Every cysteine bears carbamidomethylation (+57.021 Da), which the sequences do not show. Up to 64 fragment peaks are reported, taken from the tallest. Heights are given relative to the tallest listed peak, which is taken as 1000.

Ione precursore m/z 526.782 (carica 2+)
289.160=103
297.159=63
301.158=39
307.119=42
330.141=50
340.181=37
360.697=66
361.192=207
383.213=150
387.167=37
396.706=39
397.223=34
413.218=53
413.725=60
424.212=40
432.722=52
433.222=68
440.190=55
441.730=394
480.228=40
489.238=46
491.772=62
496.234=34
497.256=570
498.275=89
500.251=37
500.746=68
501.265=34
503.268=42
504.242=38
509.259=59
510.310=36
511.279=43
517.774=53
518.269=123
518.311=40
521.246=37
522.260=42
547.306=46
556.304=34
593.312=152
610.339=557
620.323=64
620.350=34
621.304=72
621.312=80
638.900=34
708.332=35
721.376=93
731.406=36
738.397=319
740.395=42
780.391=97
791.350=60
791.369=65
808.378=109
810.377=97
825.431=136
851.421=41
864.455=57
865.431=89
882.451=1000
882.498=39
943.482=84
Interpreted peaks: y8 = 882.451, y4 = 497.256, y5 = 610.339, y8++ = 441.730, y6 = 738.397, y6-NH3++ = 361.192, y5-NH3 = 593.312, y3 = 383.213, y7 = 825.431, precursor-NH3++ = 518.269, y6-NH3 = 721.376, y9++ = 498.275, y8-NH3 = 865.431, y7++ = 413.218, precursor-H2O++ = 517.774, y8-H2O++ = 432.722, y4-NH3 = 480.228, b6 = 556.304
Possible sequences:
1) GIGSQLNHAR, probability 0.99
PTMs: none
Elemental formula: C43H73N17O14
Calculated monoisotopic mass: 1051.5523 Da
Backbone bonds with an ion: 7 of 9
Residues whose order the peaks leave open: H8-R10

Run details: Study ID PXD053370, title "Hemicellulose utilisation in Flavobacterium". Sample organism: Flavobacterium sp. F52. Recorded for this sample: strain: DSM2064 (UW101); material: whole cells; medium: minimal A medium with xyloglucan. Protease used: trypsin. Analysis was carried out on Orbitrap Fusion.